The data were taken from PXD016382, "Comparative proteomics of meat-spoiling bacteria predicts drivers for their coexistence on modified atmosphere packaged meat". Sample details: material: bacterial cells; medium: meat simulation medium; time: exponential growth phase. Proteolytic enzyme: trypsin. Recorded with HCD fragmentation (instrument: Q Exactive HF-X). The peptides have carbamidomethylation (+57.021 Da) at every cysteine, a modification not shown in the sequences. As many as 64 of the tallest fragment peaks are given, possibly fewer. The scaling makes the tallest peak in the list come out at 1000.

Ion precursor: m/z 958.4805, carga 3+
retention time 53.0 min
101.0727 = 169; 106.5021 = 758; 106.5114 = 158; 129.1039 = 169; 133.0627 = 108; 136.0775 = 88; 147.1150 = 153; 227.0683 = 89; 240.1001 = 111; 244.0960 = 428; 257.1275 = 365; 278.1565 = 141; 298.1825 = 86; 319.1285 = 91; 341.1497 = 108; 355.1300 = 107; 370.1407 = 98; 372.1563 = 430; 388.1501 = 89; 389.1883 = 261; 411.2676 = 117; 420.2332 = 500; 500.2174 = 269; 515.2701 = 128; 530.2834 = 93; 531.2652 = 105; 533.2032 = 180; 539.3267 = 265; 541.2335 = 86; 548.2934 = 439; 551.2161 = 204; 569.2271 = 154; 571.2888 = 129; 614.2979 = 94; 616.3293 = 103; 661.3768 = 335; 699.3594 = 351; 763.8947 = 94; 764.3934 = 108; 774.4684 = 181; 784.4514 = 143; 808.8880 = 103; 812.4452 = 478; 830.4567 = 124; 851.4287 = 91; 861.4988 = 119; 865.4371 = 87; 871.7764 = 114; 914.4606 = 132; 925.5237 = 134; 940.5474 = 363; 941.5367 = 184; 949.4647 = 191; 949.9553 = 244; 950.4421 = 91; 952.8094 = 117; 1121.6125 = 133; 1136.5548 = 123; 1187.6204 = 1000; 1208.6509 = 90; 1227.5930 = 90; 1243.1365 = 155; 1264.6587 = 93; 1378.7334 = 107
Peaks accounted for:
mz,ion
147.12,y1
278.16,y2
1136.55,y9
1264.66,y10
1187.62,y20(2+)
244.10,b2
372.16,b3
500.22,b4
129.10,y1-18
389.19,y3-18
1243.14,y21-17(2+)
227.07,b2-17
355.13,b3-17
952.81,parent-17(3+)
341.15,QPD internal
411.27,PIVT internal
101.07,immonium Q
Peptide call: DQQQPDTEKPIVTEKDMEQIIEMK
Certainty: 90%
Runners-up: n/a
Molecular formula: C121H201N31O45S2
Calculated monoisotopic mass: 2872.3834 Da
Explained intensity: 32%
Bond coverage: 7 of 23
Protein match: ATP-dependent Clp protease ATP-binding subunit (RAK27_07460, A0AAW9K242)
Protein's organism: Carnobacterium maltaromaticum
Observed mass: 2872.420 Da
Residues whose order the peaks leave open: D1-Q2, P5-E14, D16-E22